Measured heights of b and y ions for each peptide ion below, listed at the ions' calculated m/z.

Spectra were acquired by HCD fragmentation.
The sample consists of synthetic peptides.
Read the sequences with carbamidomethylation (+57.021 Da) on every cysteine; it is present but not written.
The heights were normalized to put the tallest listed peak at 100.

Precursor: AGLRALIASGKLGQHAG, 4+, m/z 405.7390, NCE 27
129.066 5 b2+
147.076 5 y2+
235.148 2 b5++
242.150 1 b3+
284.135 12 y3+
291.653 1 y6++
291.690 8 b6++
309.167 3 y10+++
346.861 1 y11+++
348.232 1 b7++
355.701 5 y7++
384.212 16 y8++
398.251 8 b4+
408.235 2 y13+++
427.728 56 y9++
460.269 3 y14+++
463.246 100 y10++
469.215 22 y5+
469.288 16 b5+
491.960 5 b15+++
497.963 17 y15+++
516.970 55 y16+++
519.788 16 y11++
582.299 15 y6+
582.372 84 b6+
604.877 2 b13++
695.456 20 b7+
710.394 3 y7+
766.493 2 b8+
767.416 8 y8+
854.448 9 y9+
925.485 3 y10+

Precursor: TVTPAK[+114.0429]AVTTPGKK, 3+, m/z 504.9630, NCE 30
147.113 3 y1+
201.123 39 b2+
215.145 2 y4++
275.208 1 y2+
302.171 10 b3+
316.192 1 y6++
332.229 1 y3+
365.727 1 y7++
429.282 27 y4+
522.314 5 y9++
530.330 8 y5+
542.803 1 b10++
557.833 9 y10++
606.359 67 y11++
631.377 23 y6+
656.883 100 y12++
706.417 2 y13++
730.446 11 y7+
783.436 6 b7+
801.483 15 y8+
1043.621 2 y9+
1114.658 3 y10+

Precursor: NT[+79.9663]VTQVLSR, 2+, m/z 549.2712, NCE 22
175.119 5 y1+
262.151 18 y2+
296.064 23 b2+
375.235 27 y3+
395.133 9 b3+
474.303 17 y4+
496.180 8 b4+
602.362 23 y5+
624.239 3 b5+
703.410 100 y6+
723.307 4 b6+
802.478 32 y7+
836.391 3 b7+

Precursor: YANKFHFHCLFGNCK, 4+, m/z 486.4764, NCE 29
147.113 11 y1+
235.108 14 b2+
307.143 31 y2+
313.142 6 y5++
402.515 19 b9+++
421.186 14 y3+
440.210 1 b10+++
478.208 96 y4+
518.229 7 y8++
523.254 33 b8++
570.266 24 y13+++
591.763 9 y9++
593.945 50 y14+++
603.269 70 b9++
625.276 100 y5+
659.811 26 b10++
660.292 31 y10++
733.826 26 y11++
738.360 23 y6+
797.874 10 y12++
898.391 14 y7+
908.441 4 b7+
1035.450 4 y8+
1182.518 3 y9+

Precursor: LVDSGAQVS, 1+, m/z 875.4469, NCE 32
106.050 24 y1+
205.118 7 y2+
213.160 32 b2+
328.187 49 b3+
333.177 24 y3+
415.219 33 b4+
472.240 22 b5+
543.277 91 b6+
671.336 100 b7+
770.404 37 b8+

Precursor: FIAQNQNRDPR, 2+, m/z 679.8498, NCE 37
175.119 17 y1+
261.160 3 b2+
272.172 100 y2+
972.501 2 b8+
1087.528 48 b9+

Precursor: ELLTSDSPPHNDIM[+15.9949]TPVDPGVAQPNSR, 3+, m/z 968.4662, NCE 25
175.119 1 y1+
243.134 27 b2+
356.218 11 b3+
457.266 8 b4+
463.246 41 y9++
473.247 40 y4+
520.760 12 y10++
544.298 2 b5+
601.305 12 y5+
618.820 47 y12++
653.799 2 b12++
659.325 5 b6+
669.344 14 y13++
672.342 32 y6+
710.341 4 b13++
742.862 3 y14++
746.357 7 b7+
771.411 4 y7+
783.859 9 b14++
828.432 8 y8+
834.383 11 b15++
882.909 2 b16++
925.485 100 y9+
932.443 5 b17++
982.468 2 y18++
989.957 12 b18++
1030.995 2 y19++
1040.512 28 y10+
1066.994 1 b20++
1079.521 19 y20++
1116.528 4 b21++
1123.037 9 y21++
1139.580 5 y11+
1152.047 2 b22++
1180.550 5 y22++
1216.076 4 b23++
1224.066 12 y23++
1236.633 31 y12+
1274.590 15 y24++
1306.591 3 b12+
1331.132 4 y25++
1337.681 7 y13+
1419.675 6 b13+
1484.716 2 y14+
1566.710 5 b14+
1667.758 9 b15+
1863.879 2 b17+
1978.906 3 b18+

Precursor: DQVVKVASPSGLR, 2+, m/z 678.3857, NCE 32
175.119 6 y1+
244.093 100 b2+
343.161 86 b3+
414.235 4 b8++
442.230 18 b4+
457.775 15 y9++
507.309 10 y10++
529.309 14 y5+
556.843 6 y11++
570.325 2 b5+
616.341 22 y6+
620.872 10 y12++
669.393 17 b6+
687.378 60 y7+
740.430 4 b7+
786.447 58 y8+
827.462 1 b8+
914.542 49 y9+
1013.610 25 y10+
1112.679 6 y11+

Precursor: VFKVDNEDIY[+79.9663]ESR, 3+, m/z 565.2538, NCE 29
175.119 5 y1+
247.144 9 b2+
262.151 17 y2+
374.157 24 y5++
375.239 5 b3+
391.194 18 y3+
416.714 3 b7++
431.671 5 y6++
474.227 10 b8++
474.307 4 b4+
589.334 5 b5+
634.223 100 y4+
703.377 7 b6+
724.309 39 y11++
747.307 35 y5+
797.843 41 y12++
832.420 5 b7+
862.334 33 y6+
947.447 33 b8+
991.377 3 y7+
1060.531 1 b9+
1105.420 3 y8+
1220.447 6 y9+
1319.515 7 y10+

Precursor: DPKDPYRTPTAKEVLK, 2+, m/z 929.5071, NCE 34
147.113 59 y1+
213.087 22 b2+
260.197 56 y2+
341.182 100 b3+
359.265 28 y3+
456.209 18 b4+
488.308 14 y4+
685.857 7 b12++
701.906 32 y12++
750.378 21 b13++
759.420 15 y13++
799.912 6 b14++
871.994 36 y15++

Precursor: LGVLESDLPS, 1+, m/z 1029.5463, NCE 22
203.103 2 y2+
383.265 2 b4+
512.308 5 b5+
599.340 3 b6+
647.288 2 y6+
714.367 34 b7+
760.372 2 y7+
827.451 100 b8+
924.504 3 b9+

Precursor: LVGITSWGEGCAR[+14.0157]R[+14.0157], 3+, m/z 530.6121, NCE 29
189.135 4 y1+
213.160 11 b2+
270.181 6 b3+
324.174 2 y5++
417.206 1 y7++
510.246 3 y8++
553.762 5 y9++
604.285 27 y10++
647.341 1 y5+
660.828 6 y11++
689.338 100 y12++
738.872 12 y13++

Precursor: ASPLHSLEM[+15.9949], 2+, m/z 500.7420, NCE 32
159.076 27 b2+
166.053 100 y1+
256.129 3 b3+
295.096 10 y2+
421.707 25 y7++
495.212 5 y4+
506.272 4 b5+
593.304 5 b6+
632.271 13 y5+
706.388 3 b7+
745.355 4 y6+
835.431 8 b8+
842.408 32 y7+